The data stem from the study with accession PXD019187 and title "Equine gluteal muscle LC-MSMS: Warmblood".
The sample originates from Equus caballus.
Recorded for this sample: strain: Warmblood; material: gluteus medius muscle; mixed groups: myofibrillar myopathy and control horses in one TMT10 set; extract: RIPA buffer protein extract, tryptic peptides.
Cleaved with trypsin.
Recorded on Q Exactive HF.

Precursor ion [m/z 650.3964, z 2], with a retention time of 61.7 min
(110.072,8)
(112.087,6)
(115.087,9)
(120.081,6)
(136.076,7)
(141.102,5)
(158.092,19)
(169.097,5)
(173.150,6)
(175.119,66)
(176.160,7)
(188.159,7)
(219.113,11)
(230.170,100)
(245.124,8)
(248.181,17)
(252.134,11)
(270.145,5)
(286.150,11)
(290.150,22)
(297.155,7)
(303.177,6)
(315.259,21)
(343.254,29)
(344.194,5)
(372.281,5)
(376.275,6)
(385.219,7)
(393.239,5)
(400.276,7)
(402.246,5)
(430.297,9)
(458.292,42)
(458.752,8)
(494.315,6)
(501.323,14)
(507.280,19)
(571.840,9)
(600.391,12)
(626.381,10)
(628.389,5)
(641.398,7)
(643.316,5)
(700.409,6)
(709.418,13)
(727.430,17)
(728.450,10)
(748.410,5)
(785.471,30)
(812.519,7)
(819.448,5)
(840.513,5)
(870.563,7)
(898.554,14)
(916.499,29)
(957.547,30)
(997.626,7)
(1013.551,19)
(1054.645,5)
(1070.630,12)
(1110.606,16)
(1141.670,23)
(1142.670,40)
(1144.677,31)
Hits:
1. (tmt)-LGTVQGIVGAR | very high
Modifications: a TMT 6/10/11-plex tag on the N-terminus
Formula: C54[13C]4H103N16[15N]O16
Calculated monoisotopic mass: 1298.7873 Da
Explained intensity: 46%
Protein match: Laminin subunit beta 2 (LAMB2, F7BK38)
Neutral mass: 1298.778 Da
Labelled peaks: 175.119 (y1) | 303.177 (y3) | 402.246 (y4) | 700.409 (y7) | 957.547 (y10) | 343.254 (b1) | 400.276 (b2) | 501.323 (b3) | 600.391 (b4) | 728.450 (b5) | 785.471 (b6) | 898.554 (b7) | 997.626 (b8) | 1054.645 (b9) | 158.092 (y1-NH3) | 286.150 (y3-NH3) | 385.219 (y4-NH3) | 315.259 (a1) | 372.281 (a2) | 870.563 (a7) | 641.398 (prec-H2O^2+) | 112.087 (R-NH3 immonium) | 230.170 (whole tag)